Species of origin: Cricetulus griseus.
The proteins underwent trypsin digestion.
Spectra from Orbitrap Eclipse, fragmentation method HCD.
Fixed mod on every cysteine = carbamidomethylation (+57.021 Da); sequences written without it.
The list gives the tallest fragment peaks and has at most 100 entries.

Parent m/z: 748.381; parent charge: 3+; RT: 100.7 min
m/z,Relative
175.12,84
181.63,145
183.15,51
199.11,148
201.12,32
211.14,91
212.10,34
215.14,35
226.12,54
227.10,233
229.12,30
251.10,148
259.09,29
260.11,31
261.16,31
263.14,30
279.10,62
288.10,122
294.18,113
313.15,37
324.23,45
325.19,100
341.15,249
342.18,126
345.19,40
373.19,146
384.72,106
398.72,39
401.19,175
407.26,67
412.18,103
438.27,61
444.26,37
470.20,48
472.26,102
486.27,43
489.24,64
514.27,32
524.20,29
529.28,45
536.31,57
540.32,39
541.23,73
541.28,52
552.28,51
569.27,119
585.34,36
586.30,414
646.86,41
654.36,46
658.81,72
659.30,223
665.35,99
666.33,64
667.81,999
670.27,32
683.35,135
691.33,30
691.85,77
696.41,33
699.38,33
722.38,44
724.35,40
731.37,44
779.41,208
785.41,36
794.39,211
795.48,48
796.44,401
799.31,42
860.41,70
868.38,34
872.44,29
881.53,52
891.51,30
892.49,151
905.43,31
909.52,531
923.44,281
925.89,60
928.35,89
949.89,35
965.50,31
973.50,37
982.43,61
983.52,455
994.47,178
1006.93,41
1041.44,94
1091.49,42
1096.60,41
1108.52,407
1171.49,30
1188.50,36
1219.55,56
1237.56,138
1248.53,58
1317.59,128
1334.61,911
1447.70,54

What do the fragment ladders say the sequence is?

Charge 3+ and m/z 748.381 put the neutral mass of the precursor at 2242.121 Da.

From a start of water plus a proton (19.018), the y ions read from the C-terminal end:
y2 294.18: +275.16 = perhaps F + K (order unknown)
y3 407.26: +113.08 = L/I
y4 536.31: +129.05 = E
y5 665.35: +129.04 = E
y6 794.39: +129.04 = E
y7 923.44: +129.05 = E
y8 994.47: +71.03 = A
y9 1108.52: +114.05 = N
y10 1237.56: +129.04 = E
y11 1334.61: +97.05 = P
y12 1447.70: +113.09 = L/I
Step from the last y ion to MH+: 795.43 = an unassigned stretch

Take a proton (1.007) as the start and read the b series from the N-terminus:
b? 226.12: +225.11 = perhaps P + Q (order unknown)
b? 373.19: +147.07 = F
b? 472.26: +99.07 = V
b? 586.30: +114.04 = N
b? 683.35: +97.05 = P
b? 796.44: +113.09 = L/I
b? 909.52: +113.08 = L/I

Putting the steps together: <gap 225.11>FVNPLLPENAEEEEL<gap 275.16>. This is not a full sequence. Any L could be I.

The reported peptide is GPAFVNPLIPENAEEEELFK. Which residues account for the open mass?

- GPA: calculated 225.111, observed 225.11
- FK: calculated 275.163, observed 275.16
Calculated mass 2242.116 Da; observed 2242.121 Da.

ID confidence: secure
Assignments:
* 183.15 = int PL-CO
* 199.11 = int PE-CO
* 211.14 = int PL
* 212.10 = int NP
* 226.12 = b3
* 227.10 = int PE
* 259.09 = int EE
* 294.18 = y2
* 324.23 = int PLI
* 325.19 = int NPL
* 341.15 = int PEN
* 345.19 = a4
* 373.19 = b4
* 407.26 = y3
* 412.18 = int PENA
* 438.27 = int NPLI
* 444.26 = a5
* 472.26 = b5
* 529.28 = int PAFVN
* 536.31 = y4
* 541.23 = int PENAE
* 569.27 = b6-NH3
* 586.30 = b6
* 658.81 = y11-H2O 2+
* 659.30 = y11-NH3 2+
* 665.35 = y5
* 666.33 = b7-NH3
* 667.81 = y11 2+
* 670.27 = int PENAEE
* 683.35 = b7
* 724.35 = y12 2+
* 779.41 = b8-NH3
* 794.39 = y6
* 796.44 = b8
* 881.53 = a9
* 891.51 = b9-H2O
* 892.49 = b9-NH3
* 905.43 = y7-H2O
* 909.52 = b9
* 923.44 = y7
* 994.47 = y8
* 1091.49 = y9-NH3
* 1108.52 = y9
* 1219.55 = y10-H2O
* 1237.56 = y10
* 1317.59 = y11-NH3
* 1334.61 = y11
* 1447.70 = y12
Probably mixed in: IATETDQIGTEIIEELGEQR/3 at m/z 749.05, with y1 175.12, y4 489.24, y7 860.41, b8 872.44, y8 973.50